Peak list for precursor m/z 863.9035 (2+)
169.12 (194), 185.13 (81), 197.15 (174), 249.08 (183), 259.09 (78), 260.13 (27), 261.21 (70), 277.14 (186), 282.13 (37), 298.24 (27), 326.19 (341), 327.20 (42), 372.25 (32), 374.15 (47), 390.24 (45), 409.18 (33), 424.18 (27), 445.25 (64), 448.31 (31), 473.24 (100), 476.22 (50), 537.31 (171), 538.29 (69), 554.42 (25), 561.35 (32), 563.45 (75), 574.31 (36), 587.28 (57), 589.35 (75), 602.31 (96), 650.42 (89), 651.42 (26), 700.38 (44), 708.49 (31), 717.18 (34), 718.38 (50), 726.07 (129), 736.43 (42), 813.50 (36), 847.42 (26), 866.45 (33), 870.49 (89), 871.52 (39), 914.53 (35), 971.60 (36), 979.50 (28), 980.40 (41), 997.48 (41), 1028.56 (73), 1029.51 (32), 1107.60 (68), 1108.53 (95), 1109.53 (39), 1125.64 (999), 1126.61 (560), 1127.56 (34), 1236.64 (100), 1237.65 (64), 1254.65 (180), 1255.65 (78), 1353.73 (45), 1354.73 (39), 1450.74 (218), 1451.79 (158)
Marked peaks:
- y2 +NK, 261.21
- y3 +E, 390.24
- y4 +F, 537.31
- y5 +I, 650.42
- y6 +Y, 813.50
- y7 +G, 870.49
- y8 +T, 971.60
- y9 +G, 1028.56
- y10 +P, 1125.64
- y10++, 563.45
- y11 +E, 1254.65
- y12 +V, 1353.73
- y13 +P, 1450.74
- y13++, 726.07
- b2 +M(ox)E, 277.14
- b3 +P, 374.15
- b4 +V, 473.24
- b5 +E, 602.31
- b9, 914.53
- y3-H2O, 372.25
- y10-H2O, 1107.60
- y10-NH3, 1108.53
- y11-H2O, 1236.64
- b2-H2O, 259.09
- a2, 249.08
- a4, 445.25
- a5, 574.31
- y4 13C, 538.29
- y5 13C, 651.42
- y7 13C, 871.52
- y9 13C, 1029.51
- y10-NH3 13C, 1109.53
- y10 13C, 1126.61
- y11 13C, 1255.65
- y12 13C, 1354.73
- y13 13C, 1451.79
ID: M(ox)EPVEPGTGYIFENK, probability 0.99
Mods: oxidation on M1 | Precursor error: +0.3 ppm | Matched intensity: 72% | Neutral mass: 1725.792 Da | Residues the ladder does not order: M1-E2, N14-K15

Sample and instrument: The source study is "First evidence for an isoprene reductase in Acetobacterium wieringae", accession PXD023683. An anaerobic enrichment culture dominated by Acetobacterium wieringae (with a minor Comamonas sp.) was grown on H2/bicarbonate with or without isoprene to find proteins involved in isoprene reduction to methylbutene. Label-free comparative metaproteomics of replicate cultures from both conditions was combined with metagenome-assembled genomes. Sample details: organism: enrichment culture (Acetobacterium wieringae and Comamonas sp.); material: cells; medium: H2/bicarbonate minimal medium; treatment: no isoprene; time: 10 days. The peptides result from digestion with trypsin. Instrument and fragmentation method: Orbitrap Fusion Lumos, HCD. The fragment scans are low resolution (about ±0.5 m/z).